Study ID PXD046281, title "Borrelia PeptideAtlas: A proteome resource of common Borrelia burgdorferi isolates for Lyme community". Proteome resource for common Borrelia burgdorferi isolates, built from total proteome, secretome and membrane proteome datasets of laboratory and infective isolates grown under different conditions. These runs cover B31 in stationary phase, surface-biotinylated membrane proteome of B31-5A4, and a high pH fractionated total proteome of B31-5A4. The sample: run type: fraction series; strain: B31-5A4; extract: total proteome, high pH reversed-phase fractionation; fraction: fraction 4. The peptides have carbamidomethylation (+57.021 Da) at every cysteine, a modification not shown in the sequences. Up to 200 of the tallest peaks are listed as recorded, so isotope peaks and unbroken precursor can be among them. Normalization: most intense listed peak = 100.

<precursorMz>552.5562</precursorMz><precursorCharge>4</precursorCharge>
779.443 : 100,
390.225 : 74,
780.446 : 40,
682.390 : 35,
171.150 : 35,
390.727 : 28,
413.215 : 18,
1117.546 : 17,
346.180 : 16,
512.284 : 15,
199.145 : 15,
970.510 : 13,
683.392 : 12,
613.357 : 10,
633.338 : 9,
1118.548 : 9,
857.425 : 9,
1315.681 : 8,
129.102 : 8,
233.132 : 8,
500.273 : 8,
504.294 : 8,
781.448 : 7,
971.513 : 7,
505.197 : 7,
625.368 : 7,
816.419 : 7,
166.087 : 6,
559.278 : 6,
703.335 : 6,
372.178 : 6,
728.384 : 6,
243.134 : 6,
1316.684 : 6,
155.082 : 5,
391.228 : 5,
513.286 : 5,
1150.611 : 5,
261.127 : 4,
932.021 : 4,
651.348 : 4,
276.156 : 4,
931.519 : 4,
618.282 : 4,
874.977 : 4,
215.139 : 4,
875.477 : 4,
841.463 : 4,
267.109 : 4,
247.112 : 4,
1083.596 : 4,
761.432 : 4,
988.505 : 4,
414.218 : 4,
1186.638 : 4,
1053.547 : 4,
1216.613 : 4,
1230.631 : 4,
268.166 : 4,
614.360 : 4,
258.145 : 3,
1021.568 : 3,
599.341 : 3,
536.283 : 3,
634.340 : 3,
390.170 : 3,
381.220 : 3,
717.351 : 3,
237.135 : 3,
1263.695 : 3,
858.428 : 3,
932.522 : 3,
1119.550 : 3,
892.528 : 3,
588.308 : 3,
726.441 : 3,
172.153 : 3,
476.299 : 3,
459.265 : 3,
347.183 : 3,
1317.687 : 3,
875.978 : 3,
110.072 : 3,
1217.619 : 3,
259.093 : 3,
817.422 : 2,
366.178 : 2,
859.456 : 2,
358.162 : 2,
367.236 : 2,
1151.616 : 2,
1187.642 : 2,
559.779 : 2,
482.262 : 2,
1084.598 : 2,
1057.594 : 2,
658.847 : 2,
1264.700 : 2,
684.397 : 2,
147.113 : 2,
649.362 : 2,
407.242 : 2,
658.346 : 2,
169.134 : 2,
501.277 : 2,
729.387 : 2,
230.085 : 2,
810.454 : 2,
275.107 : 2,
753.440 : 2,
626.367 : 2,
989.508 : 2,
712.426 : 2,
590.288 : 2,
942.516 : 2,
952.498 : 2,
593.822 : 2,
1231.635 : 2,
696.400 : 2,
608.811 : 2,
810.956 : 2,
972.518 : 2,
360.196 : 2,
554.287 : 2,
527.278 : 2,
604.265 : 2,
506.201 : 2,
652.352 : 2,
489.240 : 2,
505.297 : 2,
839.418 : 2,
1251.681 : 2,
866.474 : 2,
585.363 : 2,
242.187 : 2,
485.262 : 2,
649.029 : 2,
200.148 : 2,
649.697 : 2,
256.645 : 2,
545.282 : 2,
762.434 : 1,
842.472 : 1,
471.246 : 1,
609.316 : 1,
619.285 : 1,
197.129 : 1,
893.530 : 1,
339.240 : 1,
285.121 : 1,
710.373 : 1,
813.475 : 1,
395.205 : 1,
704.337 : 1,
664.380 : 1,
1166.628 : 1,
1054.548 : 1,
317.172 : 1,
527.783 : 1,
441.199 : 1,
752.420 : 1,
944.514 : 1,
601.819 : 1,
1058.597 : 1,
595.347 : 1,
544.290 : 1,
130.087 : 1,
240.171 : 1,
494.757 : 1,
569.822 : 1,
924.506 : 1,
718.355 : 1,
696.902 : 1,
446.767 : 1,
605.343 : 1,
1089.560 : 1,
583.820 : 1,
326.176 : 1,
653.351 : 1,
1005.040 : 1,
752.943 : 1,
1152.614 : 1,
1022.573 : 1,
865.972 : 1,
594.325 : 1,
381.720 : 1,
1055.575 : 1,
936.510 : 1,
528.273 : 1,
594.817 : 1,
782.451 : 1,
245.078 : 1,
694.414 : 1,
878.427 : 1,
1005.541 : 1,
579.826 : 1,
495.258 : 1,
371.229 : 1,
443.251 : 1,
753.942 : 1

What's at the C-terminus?
Lysine [K].

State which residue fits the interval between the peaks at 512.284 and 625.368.
The gap is 113.084, which matches leucine or isoleucine (L/I), residue mass 113.084.

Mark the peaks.
y7 at 779.443, y7(2+) at 390.225, y7 iso1 at 780.446, y6 at 682.390, a2 at 171.150, y7(2+) iso1 at 390.727, y3 at 413.215, b3 at 346.180, y4 at 512.284, b2 at 199.145, y6 iso1 at 683.392, internal PGIVHE at 633.338, b11 at 1315.681, y1-H2O at 129.102, internal M[+15.9949]L-CO at 233.132, internal KLEE at 500.273, internal PGIVH at 504.294, y7 iso2 at 781.448, internal M[+15.9949]LED at 505.197, y5 at 625.368, b7 at 816.419, b6 at 703.335, internal LEE at 372.178, internal LE at 243.134, b11 iso1 at 1316.684, internal PG at 155.082, y7(2+) iso2 at 391.228, y4 iso1 at 513.286, y10 at 1150.611, internal M[+15.9949]L at 261.127, y16(2+) iso1 at 932.021, y2 at 276.156, y16(2+) at 931.519, y15(2+) at 874.977, internal LE-CO at 215.139, y15(2+) iso1 at 875.477, internal HE at 267.109, internal VM[+15.9949] at 247.112, y7-H2O at 761.432, y3 iso1 at 414.218, b10 at 1186.638, internal IPG at 268.166, y2-H2O at 258.145, y9 at 1021.568, internal PGIVHE iso1 at 634.340, internal M[+15.9949]LE at 390.170, y7-H2O(2+) at 381.220, internal VH at 237.135, y11 at 1263.695, y16(2+) iso2 at 932.522, y8 at 892.528, b5 at 588.308, a2 iso1 at 172.153, b4 at 459.265, b3 iso1 at 347.183, b11 iso2 at 1317.687, y15(2+) iso2 at 875.978, imm. H at 110.072, internal EE at 259.093, b7 iso1 at 817.422, internal VHE at 366.178, internal LED at 358.162, internal PGIV at 367.236, y10 iso1 at 1151.616, b10 iso1 at 1187.642, b9 at 1057.594, b11(2+) iso1 at 658.847, y11 iso1 at 1264.700, y6 iso2 at 684.397, y1 at 147.113, internal GIVH at 407.242, b11(2+) at 658.346, internal KLEE iso1 at 501.277, y14(2+) at 810.454, y13(2+) iso1 at 753.440, y5 iso1 at 626.367, b10(2+) at 593.822, y12(2+) at 696.400, y14(2+) iso1 at 810.956, internal VM[+15.9949]L at 360.196, internal M[+15.9949]LED iso1 at 506.201, internal VM[+15.9949]LE at 489.240, internal PGIVH iso1 at 505.297, b11-CH4SO at 1251.681, y15-H2O(2+) iso1 at 866.474, internal IK at 242.187, internal LEEI at 485.262, b2 iso1 at 200.148, y4(2+) at 256.645, y7-H2O iso1 at 762.434, internal LEDI at 471.246, y8 iso1 at 893.530, y3-H2O at 395.205, b6 iso1 at 704.337, y6-H2O at 664.380, y18(4+) at 527.783, b7-CH4SO at 752.420, b8 at 944.514, b9 iso1 at 1058.597, y1-NH3 at 130.087, y12(2+) iso1 at 696.902, y8(2+) at 446.767, y17(2+) at 1005.040, y13(2+) at 752.943, y10 iso2 at 1152.614, y9 iso1 at 1022.573, y15-H2O(2+) at 865.972, b10(2+) iso1 at 594.325, y7-H2O(2+) iso1 at 381.720, b10(2+) iso2 at 594.817, y7 iso3 at 782.451, internal ED at 245.078, y17(2+) iso1 at 1005.541, internal KLE at 371.229, y13(2+) iso2 at 753.942

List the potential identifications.
1. VVM[+15.9949]LEDIKLEEIPGIVHEK (confidence 99%)